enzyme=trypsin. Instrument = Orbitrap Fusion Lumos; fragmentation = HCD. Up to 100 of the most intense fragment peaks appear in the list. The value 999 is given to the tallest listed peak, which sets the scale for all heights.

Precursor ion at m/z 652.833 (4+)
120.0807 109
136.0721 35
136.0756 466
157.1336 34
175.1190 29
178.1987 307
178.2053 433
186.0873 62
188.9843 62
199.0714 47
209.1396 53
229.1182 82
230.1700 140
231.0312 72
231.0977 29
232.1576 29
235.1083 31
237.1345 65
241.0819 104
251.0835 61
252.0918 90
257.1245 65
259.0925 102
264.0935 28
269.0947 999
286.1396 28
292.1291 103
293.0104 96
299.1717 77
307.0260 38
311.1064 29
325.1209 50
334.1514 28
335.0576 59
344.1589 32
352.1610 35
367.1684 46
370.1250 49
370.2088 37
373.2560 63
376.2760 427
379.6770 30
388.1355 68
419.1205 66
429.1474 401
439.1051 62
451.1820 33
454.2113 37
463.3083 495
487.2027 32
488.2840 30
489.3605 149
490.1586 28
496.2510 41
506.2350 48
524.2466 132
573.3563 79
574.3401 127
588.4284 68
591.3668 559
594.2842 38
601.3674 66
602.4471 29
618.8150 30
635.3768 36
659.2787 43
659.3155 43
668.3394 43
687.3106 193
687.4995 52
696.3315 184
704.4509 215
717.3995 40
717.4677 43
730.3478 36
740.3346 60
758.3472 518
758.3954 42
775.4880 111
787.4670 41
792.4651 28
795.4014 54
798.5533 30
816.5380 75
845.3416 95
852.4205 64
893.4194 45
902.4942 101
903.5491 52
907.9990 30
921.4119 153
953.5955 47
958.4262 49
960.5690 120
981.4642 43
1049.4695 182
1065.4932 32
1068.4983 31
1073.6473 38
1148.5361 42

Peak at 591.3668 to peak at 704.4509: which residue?
Spacing 113.0841 -> leucine or isoleucine (L/I), residue mass 113.0841.

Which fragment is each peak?
136.08 imm(Y) | 186.09 int(GQ) | 209.14 a2 | 229.12 int(VE) | 230.17 whole tag | 231.10 int(EE-CO) | 232.16 y2++ | 235.11 int(AY) | 237.13 b2 | 241.08 int(EE-H2O) | 257.12 int(GQA) | 259.09 int(EE) | 292.13 int(YQ) | 299.17 int(IGQ) | 334.15 b3-H2O | 344.16 b6++ | 352.16 b3 | 370.13 int(EEE-H2O) | 370.21 int(IGQA) | 376.28 y1 | 379.68 b7++ | 388.14 int(EEE) | 451.18 int(DTAY) | 463.31 y2 | 487.20 int(VEEE) | 496.25 a5 | 506.24 b5-H2O | 524.25 b5 | 573.36 y3-H2O | 574.34 y3-NH3 | 591.37 y3 | 659.32 a6 | 687.31 b6 | 704.45 y4 | 730.35 a7 | 740.33 b7-H2O | 758.35 b7 | 775.49 y5 | 893.42 a8 | 903.55 y6 | 921.41 b8 | 960.57 y7 | 1049.47 b9 | 1073.65 y8 | 1148.54 b10

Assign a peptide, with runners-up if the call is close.
HVDTAYAYQVEEEIGQAIQSK[+229.1629], high

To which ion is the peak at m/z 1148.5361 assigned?
It is b10 at m/z 1148.5361: the first 10 residues (HVDTAYAYQV), charge 1+.